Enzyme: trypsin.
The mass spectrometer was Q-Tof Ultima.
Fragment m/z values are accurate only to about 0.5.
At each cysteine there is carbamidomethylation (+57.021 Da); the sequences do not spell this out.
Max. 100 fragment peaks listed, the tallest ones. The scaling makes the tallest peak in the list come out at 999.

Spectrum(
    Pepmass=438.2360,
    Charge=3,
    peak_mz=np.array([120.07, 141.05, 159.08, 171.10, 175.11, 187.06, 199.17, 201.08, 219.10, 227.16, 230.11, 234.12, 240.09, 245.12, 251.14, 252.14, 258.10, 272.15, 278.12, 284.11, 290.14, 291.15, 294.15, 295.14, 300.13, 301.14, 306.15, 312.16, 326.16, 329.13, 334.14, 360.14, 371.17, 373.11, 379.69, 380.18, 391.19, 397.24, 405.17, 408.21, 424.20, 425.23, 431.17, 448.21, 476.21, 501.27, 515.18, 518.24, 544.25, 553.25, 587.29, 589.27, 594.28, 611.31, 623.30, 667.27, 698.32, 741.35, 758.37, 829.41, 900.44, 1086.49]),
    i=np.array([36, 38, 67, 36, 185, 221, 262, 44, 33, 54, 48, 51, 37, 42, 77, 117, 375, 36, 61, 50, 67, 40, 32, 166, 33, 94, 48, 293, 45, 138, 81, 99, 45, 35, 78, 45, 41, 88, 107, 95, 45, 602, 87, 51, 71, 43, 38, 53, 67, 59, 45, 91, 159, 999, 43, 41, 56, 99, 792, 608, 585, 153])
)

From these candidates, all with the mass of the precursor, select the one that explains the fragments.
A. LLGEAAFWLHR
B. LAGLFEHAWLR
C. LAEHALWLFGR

Candidate A: LLGEAAFWLHR. Ion types: b and y; matched: 14 for A, 1 for B and 2 for C.

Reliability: 0.99
Fragment annotation: 611.31 is y4; 758.37 is y5; 829.41 is y6; 425.23 is y3; 900.44 is y7; 312.16 is y2; 199.17 is a2; 175.11 is y1; 295.14 is y2-NH3; 594.28 is y4-NH3; 1086.49 is y9; 741.35 is y5-NH3; 408.21 is y3-NH3; 301.14 is y7^3+; 379.69 is y5^2+; 159.08 is Imm-W; 278.12 is b6^2+; 227.16 is b2; 284.11 is b3; 306.15 is y4^2+; 501.27 is b9^2+; 515.18 is y8^2+; 120.07 is Imm-F; 294.15 is y2-H2O